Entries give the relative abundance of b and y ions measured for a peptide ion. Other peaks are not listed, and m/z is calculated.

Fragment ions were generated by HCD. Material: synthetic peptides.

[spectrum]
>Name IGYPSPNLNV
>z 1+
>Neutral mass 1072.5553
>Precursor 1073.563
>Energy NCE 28
#m/z	RelativeIntensity	Ion
334.176	0.050	b3
345.213	0.040	y3
431.229	0.030	b4
518.261	0.050	b5
556.309	0.910	y5
643.341	0.050	y6
729.357	0.110	b7
740.394	1.000	y7
842.441	0.160	b8
903.457	0.270	y8
956.484	0.100	b9
960.479	0.050	y9

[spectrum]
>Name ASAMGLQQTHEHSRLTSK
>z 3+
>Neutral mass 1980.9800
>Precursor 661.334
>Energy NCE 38
#m/z	RelativeIntensity	Ion
147.113	0.090	y1
159.076	0.290	b2
230.114	0.180	b3
234.145	0.110	y2
335.193	0.090	y3
448.277	0.030	y4
547.789	0.130	y9++
598.313	0.110	y10++
604.378	0.070	y5
659.318	0.020	b7
662.342	0.110	y11++
691.410	0.210	y6
726.371	0.180	y12++
782.913	0.150	y13++
811.424	1.000	y14++
828.469	0.410	y7
876.944	0.360	y15++
912.463	0.150	y16++
955.979	0.030	y17++
957.511	0.330	y8
1094.570	0.290	y9
1195.618	0.280	y10
1323.676	0.130	y11
1451.735	0.030	y12

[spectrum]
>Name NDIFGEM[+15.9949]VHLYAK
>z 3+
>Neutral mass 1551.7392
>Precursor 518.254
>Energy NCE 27
#m/z	RelativeIntensity	Ion
147.113	0.070	y1
218.150	0.050	y2
230.077	0.360	b2
343.161	0.210	b3
381.213	0.090	y3
439.234	0.040	y7++
494.297	0.070	y4
503.755	0.050	y8++
532.266	0.470	y9++
605.800	1.000	y10++
631.356	0.110	y5
662.342	0.250	y11++
719.855	0.040	y12++
730.425	0.050	y6
877.460	0.030	y7
1063.524	0.100	y9

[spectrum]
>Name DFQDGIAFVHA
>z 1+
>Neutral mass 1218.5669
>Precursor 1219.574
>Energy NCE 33
#m/z	RelativeIntensity	Ion
227.114	1.000	y2
263.103	0.050	b2
326.182	0.220	y3
391.161	0.170	b3
473.251	0.150	y4
506.188	0.080	b4
544.288	0.170	y5
563.210	0.270	b5
676.294	0.180	b6
714.393	0.070	y7
747.331	0.190	b7
894.399	0.070	b8
1130.526	0.050	b10

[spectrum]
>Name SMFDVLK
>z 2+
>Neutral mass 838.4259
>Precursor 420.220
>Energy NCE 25
#m/z	RelativeIntensity	Ion
147.113	0.050	y1
219.080	0.150	b2
260.197	0.070	y2
311.184	0.020	y5++
359.265	0.070	y3
376.704	0.030	y6++
474.292	0.090	y4
621.361	1.000	y5
752.401	0.070	y6

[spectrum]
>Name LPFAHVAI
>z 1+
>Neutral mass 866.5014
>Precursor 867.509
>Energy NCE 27
#m/z	RelativeIntensity	Ion
358.213	0.050	b3
429.250	0.080	b4
439.266	0.200	y4
510.303	0.110	y5
566.309	0.590	b5
665.377	1.000	b6
736.414	0.440	b7
754.425	0.120	y7

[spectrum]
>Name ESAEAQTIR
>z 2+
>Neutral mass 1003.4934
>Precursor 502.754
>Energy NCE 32
#m/z	RelativeIntensity	Ion
175.119	0.300	y1
217.082	0.060	b2
259.158	0.010	y4++
288.119	0.070	b3
288.203	0.120	y2
389.251	0.390	y3
517.309	0.490	y4
588.346	1.000	y5
717.389	0.470	y6
788.426	0.370	y7
875.458	0.090	y8

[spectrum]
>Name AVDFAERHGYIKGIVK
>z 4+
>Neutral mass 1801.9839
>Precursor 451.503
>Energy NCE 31
#m/z	RelativeIntensity	Ion
147.113	0.250	y1
171.113	0.210	b2
246.181	0.100	y2
286.140	0.050	b3
416.287	0.090	y4
439.279	0.040	y8++
457.602	0.050	y12+++
506.624	0.310	y13+++
507.808	0.020	y9++
544.382	0.080	y5
544.967	1.000	y14+++
577.990	0.130	y15+++
585.859	0.060	y10++
650.380	0.110	y11++
657.466	0.040	y6
685.899	0.420	y12++
694.359	0.080	b12++
759.433	0.080	y13++
816.946	0.090	y14++
820.529	0.010	y7
877.551	0.030	y8

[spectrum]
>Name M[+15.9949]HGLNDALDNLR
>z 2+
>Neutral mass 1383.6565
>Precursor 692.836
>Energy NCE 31
#m/z	RelativeIntensity	Ion
175.119	0.110	y1
285.102	0.530	b2
288.203	0.040	y2
342.123	0.170	b3
402.246	0.290	y3
455.207	0.100	b4
517.273	0.090	y4
569.250	0.040	b5
619.318	0.360	y11++
630.357	0.080	y5
701.394	0.350	y6
755.314	0.030	b7
816.421	0.150	y7
868.398	0.020	b8
930.464	0.330	y8
983.425	0.040	b9
1043.548	0.180	y9
1097.468	0.020	b10
1100.569	1.000	y10
1210.552	0.010	b11
1237.628	0.050	y11

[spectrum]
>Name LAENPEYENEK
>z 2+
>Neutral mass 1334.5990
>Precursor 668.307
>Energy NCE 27
#m/z	RelativeIntensity	Ion
147.113	0.030	y1
185.128	0.340	b2
276.155	0.020	y2
314.171	0.180	b3
390.198	0.070	y3
428.214	0.210	b4
454.703	0.290	y7++
511.725	0.090	y8++
519.241	0.080	y4
525.267	0.010	b5
576.246	0.060	y9++
611.765	0.040	y10++
654.309	0.010	b6
682.304	0.130	y5
811.347	0.070	y6
908.400	1.000	y7
946.415	0.010	b8
1022.443	0.280	y8
1060.458	0.010	b9
1151.485	0.230	y9
1222.522	0.090	y10

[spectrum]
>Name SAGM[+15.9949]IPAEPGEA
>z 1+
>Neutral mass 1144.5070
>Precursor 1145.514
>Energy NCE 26
#m/z	RelativeIntensity	Ion
363.133	0.240	b4
373.172	0.500	y4
476.217	0.330	b5
502.214	0.070	y5
644.307	0.080	b7
670.304	1.000	y7
773.350	0.820	b8
783.388	0.100	y8
1056.467	0.080	b11